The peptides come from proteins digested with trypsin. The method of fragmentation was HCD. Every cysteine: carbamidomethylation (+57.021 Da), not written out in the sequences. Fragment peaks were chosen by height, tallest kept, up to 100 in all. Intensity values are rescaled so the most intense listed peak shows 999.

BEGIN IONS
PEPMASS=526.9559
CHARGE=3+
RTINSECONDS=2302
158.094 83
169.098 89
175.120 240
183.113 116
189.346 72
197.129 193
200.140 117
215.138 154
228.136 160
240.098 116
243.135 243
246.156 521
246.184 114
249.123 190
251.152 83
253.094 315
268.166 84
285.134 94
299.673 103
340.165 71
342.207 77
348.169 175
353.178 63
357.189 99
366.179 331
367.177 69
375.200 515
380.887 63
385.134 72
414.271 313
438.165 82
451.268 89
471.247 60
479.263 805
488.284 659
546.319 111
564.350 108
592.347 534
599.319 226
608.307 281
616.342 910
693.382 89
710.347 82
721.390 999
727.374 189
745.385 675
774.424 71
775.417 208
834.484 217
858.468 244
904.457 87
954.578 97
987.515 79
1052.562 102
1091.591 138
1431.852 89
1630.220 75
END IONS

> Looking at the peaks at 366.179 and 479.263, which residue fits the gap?
Gap of 113.084 observed, consistent with residue mass 113.084 for leucine or isoleucine (L/I).

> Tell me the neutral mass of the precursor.
Mass (neutral) 1577.846 Da, computed as (m/z − 1.00728) × 3.

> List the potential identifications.
1. HDLLLELEQLEAR, probability 99%

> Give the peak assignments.
ion	m/z
y1-NH3	158.094
y1	175.120
int(LE-CO)	215.138
int(LE)	243.135
y2	246.156
b2	253.094
y5-H2O^2	299.673
b3-H2O	348.169
y3-H2O	357.189
b3	366.179
y3	375.200
a4	451.268
b4	479.263
y4	488.284
a5	564.350
b5	592.347
y5-NH3	599.319
y5	616.342
b6	721.390
y6-H2O	727.374
y6	745.385
y7	858.468
y8	987.515

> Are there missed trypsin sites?
There are none.

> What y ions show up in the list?
y1, y2, y3, y4, y5, y6, y7 and y8.

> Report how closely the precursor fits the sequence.
The calculated m/z equals 526.9544; accordingly, the error equals +2.9 ppm.